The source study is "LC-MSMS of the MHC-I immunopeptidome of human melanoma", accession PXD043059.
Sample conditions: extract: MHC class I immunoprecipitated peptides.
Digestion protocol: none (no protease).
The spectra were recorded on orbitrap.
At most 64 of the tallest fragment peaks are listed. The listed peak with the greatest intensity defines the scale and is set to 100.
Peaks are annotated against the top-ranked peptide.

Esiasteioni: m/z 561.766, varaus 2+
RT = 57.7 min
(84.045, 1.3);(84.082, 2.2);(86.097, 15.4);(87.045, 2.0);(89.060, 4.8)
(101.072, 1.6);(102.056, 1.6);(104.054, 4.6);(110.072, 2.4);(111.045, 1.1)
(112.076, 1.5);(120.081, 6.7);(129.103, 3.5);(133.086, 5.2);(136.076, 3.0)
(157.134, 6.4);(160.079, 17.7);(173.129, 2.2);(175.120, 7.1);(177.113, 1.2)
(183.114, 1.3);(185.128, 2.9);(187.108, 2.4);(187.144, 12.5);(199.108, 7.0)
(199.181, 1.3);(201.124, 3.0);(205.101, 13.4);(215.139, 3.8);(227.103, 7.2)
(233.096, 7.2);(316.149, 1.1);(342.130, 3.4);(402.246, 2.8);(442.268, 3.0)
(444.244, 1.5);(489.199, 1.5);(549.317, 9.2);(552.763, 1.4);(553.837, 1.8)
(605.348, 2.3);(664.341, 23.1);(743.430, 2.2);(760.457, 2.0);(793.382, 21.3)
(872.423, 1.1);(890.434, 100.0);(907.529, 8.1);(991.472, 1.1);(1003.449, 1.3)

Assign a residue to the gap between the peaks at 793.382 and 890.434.
The interval measures 97.052 and matches proline (P), residue mass 97.053.

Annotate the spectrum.
imm E-H2O 84.05 | imm Q 101.07 | imm E 102.06 | imm M 104.05 | imm F 120.08 | y1 175.12 | internal TP 199.11 | a2 205.10 | internal PE 227.10 | b2 233.10 | internal PED 342.13 | y3 402.25 | internal PEDF 489.20 | y4 549.32 | precursor-H2O 2+ 552.76 | y5 664.34 | y6 793.38 | y7-H2O 872.42 | y7 890.43 | y8 991.47

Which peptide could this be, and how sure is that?
MTPEDFVQR (secure)

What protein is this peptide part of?
Electrogenic aspartate/glutamate antiporter SLC25A12, mitochondrial (SLC25A12, O75746), residues 34 to 42.

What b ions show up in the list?
b2.